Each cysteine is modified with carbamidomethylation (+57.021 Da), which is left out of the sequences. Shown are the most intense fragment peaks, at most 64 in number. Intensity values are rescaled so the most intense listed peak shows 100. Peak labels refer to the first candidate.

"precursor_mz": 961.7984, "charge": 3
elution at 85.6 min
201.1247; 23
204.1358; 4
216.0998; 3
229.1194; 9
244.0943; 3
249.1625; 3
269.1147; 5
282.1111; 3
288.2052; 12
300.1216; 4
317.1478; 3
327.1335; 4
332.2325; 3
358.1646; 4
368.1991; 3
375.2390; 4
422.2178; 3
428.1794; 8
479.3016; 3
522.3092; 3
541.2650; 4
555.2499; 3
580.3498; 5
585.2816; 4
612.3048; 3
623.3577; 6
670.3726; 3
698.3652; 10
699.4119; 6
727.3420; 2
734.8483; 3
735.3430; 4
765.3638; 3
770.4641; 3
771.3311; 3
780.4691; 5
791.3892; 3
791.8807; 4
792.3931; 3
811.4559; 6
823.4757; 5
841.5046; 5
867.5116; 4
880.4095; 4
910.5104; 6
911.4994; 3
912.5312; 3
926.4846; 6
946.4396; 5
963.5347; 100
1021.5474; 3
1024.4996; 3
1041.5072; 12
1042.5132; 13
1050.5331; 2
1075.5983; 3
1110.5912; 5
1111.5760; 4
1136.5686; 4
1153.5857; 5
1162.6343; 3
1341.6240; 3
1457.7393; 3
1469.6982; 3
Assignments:
* 204.14 = y2
* 375.24 = y3
* 522.31 = y4
* 623.36 = y5
* 823.48 = y7
* 910.51 = y8
* 1042.51 = y18++
* 229.12 = b2
* 358.16 = b3
* 1050.53 = b9
* 1021.55 = y9-NH3
* 1136.57 = y10-NH3
* 555.25 = b5-H2O
* 727.34 = b13-H2O++
* 201.12 = a2
Candidate: DIESQLNLHYGSNCVDQSSITFK[Carbamyl]GK - 40%

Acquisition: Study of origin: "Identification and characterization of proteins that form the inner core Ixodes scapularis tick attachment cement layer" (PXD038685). The study covers Ixodes scapularis and Oryctolagus cuniculus. The study identifies proteins forming the inner core layer of Ixodes scapularis attachment cement, aiming to find targets whose disruption would prevent tick feeding. Cement was isolated by laser-capture microdissection from cryosections of rabbit skin biopsies at sites where adult female ticks had been attached for 6 h or 24 h, and proteins were identified by LC-MS/MS, with unfed tick mouthparts used for comparison. Sample conditions: extract: urea protein extract, trypsin digest. Digest: trypsin. MS instrument: Q Exactive HF.